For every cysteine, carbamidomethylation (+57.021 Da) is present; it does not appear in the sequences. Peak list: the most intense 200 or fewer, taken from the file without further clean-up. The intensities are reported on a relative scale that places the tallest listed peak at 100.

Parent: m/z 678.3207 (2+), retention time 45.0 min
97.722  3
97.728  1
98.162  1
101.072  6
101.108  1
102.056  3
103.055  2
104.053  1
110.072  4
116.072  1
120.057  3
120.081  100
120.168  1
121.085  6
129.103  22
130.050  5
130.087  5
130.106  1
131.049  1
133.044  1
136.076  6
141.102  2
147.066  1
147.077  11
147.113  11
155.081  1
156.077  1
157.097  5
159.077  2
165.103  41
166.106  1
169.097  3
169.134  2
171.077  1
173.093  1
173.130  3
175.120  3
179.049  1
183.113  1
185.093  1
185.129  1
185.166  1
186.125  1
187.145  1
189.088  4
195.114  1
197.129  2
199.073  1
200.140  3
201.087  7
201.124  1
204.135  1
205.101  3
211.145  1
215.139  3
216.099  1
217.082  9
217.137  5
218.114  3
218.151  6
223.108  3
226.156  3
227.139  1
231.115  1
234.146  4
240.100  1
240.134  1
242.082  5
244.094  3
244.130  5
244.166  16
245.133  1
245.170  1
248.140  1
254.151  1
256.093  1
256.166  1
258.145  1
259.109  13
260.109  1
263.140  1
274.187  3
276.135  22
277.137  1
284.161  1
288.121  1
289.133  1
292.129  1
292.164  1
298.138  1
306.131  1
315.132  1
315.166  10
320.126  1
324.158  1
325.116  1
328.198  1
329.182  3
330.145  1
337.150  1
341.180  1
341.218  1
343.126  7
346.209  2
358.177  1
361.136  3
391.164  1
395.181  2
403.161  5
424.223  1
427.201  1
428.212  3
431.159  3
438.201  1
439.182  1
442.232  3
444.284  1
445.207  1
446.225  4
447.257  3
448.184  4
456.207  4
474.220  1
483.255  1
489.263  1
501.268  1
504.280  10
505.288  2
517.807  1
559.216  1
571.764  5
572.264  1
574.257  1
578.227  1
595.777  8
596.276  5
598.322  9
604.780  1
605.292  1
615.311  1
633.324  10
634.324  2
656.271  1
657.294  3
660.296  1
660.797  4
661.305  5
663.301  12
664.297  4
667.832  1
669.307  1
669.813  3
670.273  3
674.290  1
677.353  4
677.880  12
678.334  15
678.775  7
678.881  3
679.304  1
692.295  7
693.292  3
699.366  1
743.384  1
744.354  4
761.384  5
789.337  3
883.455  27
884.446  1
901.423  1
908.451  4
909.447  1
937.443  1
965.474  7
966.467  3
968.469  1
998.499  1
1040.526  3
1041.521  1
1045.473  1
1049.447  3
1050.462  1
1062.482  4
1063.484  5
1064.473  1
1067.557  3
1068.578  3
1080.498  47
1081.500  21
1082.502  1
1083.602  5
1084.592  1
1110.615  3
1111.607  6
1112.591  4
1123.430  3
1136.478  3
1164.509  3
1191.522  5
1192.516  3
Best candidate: FQN(+0.98)GFQEGTQAK - 0.99
Modified residues: deamidation on N3 | Mass error: +8.5 ppm | Explained intensity: 44% | Bonds covered: 11 of 11 | Organism: Nematostella vectensis
Assignments:
ion	m/z
imm(F)	120.081
y10	1080.498
y1-H2O	129.103
b2	276.135
y10+i	1081.500
b2-NH3	259.109
y1	147.113
y6	633.324
y5	504.280
y11-H2O(2+)	595.777
y9	965.474
imm(F)+i	121.085
imm(Q)	101.072
y2	218.151
y11-H2O(2+)+i	596.276
y1-NH3	130.087
y7	761.384
y10-H2O+i	1063.484
b4	448.184
y8	908.451
y7-NH3	744.354
y10-H2O	1062.482
y4	447.257
b4-NH3	431.159
internal QN(+0.98)	244.094
imm(E)	102.056
y2-H2O	200.140
y3-NH3	329.182
internal GT	159.077
y3	346.209
y6+i	634.324
y2-NH3	201.124
b2+i	277.137
y10+2i	1082.502
internal N(+0.98)GF	320.126
a2	248.140
y1-H2O+i	130.106
y3-H2O	328.198
internal QEG	315.132
imm(K)	101.108
y6-H2O	615.311
y8+i	909.447
parent-H2O(2+)	669.307
y11(2+)	604.780
internal QN(+0.98)-CO	216.099
b5-NH3	578.227
internal EGT	288.121
b3	391.164

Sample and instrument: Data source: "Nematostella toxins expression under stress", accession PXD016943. Sample organism: Nematostella vectensis. Sample details: material: whole polyps (3 females pooled); strain: North Carolina population; treatment: control (20 °C, normal conditions). The sample was digested using trypsin. The spectra come from Q Exactive, and fragmentation was by HCD.